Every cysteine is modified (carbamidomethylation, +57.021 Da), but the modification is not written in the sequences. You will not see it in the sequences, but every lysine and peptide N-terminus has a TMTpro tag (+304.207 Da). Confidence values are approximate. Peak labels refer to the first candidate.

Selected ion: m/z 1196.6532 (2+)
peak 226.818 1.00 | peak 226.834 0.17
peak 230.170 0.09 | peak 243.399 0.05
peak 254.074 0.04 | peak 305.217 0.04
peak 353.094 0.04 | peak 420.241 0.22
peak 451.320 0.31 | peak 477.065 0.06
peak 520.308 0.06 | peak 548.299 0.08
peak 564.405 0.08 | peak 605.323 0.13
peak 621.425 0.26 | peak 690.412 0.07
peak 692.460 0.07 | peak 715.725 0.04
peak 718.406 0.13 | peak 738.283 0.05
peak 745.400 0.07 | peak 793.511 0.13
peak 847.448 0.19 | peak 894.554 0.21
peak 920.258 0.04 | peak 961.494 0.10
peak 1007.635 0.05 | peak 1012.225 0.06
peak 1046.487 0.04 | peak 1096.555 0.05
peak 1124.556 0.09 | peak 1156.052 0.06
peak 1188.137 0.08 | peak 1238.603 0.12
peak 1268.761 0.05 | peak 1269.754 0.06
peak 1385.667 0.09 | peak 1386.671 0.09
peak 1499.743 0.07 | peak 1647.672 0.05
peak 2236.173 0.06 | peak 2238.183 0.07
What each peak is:
* 451.320 = y1
* 621.425 = y3
* 420.241 = b1
* 894.554 = y6
* 847.448 = b6
* 605.323 = b4
* 793.511 = y5
* 718.406 = b5
* 1238.603 = b9
* 961.494 = b7
* 1386.671 = b10 isotope
* 1385.667 = b10
* 1124.556 = b8
* 548.299 = b3
* 1188.137 = precursor-NH3++
* 564.405 = y2
* 690.412 = a5
* 692.460 = y4
* 1269.754 = y9 isotope
* 520.308 = a3
* 1007.635 = y7
* 1268.761 = y9
* 1096.555 = a8
* 305.217 = cleaved tag
Plausible peptides:
1) N[Deamidated]GAGIENYNFITTAGLK | 99%
Elemental formula: C95[13C]14H172N22[15N]4O33 | Monoisotopic mass: 2391.2931 Da | Error: -0.5 ppm | Intensity explained: 57% | Cleavages seen: 15 of 16 | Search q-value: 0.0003 | Neutral mass: 2391.292 Da | Residues the ladder does not order: G2-A3

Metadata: Proteins were digested with trypsin. Run on Orbitrap Fusion Lumos.